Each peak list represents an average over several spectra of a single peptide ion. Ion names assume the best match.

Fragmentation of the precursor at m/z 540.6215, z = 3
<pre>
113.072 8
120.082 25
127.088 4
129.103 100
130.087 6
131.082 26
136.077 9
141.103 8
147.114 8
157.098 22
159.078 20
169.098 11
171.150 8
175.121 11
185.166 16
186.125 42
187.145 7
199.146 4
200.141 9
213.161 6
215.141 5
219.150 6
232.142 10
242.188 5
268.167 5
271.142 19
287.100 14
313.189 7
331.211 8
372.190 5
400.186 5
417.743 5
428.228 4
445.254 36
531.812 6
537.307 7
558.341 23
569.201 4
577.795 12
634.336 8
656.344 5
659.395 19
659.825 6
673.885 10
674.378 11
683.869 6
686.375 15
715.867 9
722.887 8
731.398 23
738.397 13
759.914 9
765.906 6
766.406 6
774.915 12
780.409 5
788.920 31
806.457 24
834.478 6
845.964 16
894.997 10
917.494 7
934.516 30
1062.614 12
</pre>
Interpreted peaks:
mz,ion
175.12,y1 +R
232.14,y2 +G
331.21,y3 +V
445.25,y4 +N
558.34,y5 +I
806.46,y7 +FT
934.52,y8 +Q
1062.61,y9 +K
531.81,y9^2
673.89,y12^2 +GNL
731.40,y13^2 +N(deam)
774.92,y14^2 +S
159.08,b2 +AS
428.23,y4-NH3
917.49,y8-NH3
722.89,y13-NH3^2
765.91,y14-H2O^2
766.41,y14-NH3^2
131.08,a2
129.10,internal VG-CO
157.10,internal VG
187.15,internal TI-CO
215.14,internal TI
242.19,internal LK
271.14,internal NVG
287.10,internal N(deam)GN
400.19,internal N(deam)GNL
120.08,imm F
674.38,y12^2 M+1
Peptide call: ASN(deam)GNLKQFTINVGR
Confidence: high
Other contenders: ASNGN(deam)LKQFTINVGR - very low
These differ only in where the modification sits.
Mods: deamidation on N3; Monoisotopic mass: 1618.8427 Da; Matched intensity: 59%; Bond coverage: 11 of 14; Source protein: Outer-membrane lipoprotein carrier protein (lolA, P61316); Protein's organism: Escherichia coli; Residues whose order the peaks leave open: G4-L6, F9-T10

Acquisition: Taxonomy: Escherichia coli. Frag. method: HCD.